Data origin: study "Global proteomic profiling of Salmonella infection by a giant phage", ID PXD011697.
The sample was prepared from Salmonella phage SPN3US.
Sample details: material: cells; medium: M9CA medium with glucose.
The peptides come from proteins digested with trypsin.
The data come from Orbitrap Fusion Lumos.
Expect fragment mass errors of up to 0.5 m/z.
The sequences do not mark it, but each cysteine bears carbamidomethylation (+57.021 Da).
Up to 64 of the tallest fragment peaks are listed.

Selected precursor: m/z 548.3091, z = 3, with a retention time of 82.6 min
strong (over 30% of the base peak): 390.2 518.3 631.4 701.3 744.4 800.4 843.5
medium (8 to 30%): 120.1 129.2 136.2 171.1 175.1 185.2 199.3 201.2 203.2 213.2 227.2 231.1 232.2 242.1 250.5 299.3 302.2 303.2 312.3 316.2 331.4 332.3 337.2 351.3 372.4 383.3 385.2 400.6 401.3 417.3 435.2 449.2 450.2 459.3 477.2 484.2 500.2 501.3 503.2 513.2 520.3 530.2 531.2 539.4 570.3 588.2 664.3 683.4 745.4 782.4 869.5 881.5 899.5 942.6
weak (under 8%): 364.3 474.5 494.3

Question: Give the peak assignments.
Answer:
175.1  y1+
203.2  a2+
231.1  b2+
302.2  b3+
303.2  y3+
316.2  y6++
390.2  y4+
450.2  b9++
500.2  y5-H2O+
513.2  b5-H2O+
518.3  y5+
570.3  b6-H2O+
588.2  b6+
631.4  y6+
701.3  b7+
744.4  y7+
745.4  y7+ isotope
782.4  b8-H2O+
800.4  b8+
843.5  y8+
881.5  b9-H2O+
899.5  b9+
942.6  y9+

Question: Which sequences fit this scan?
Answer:
1. TEATQGIVVILQSAGR - 99%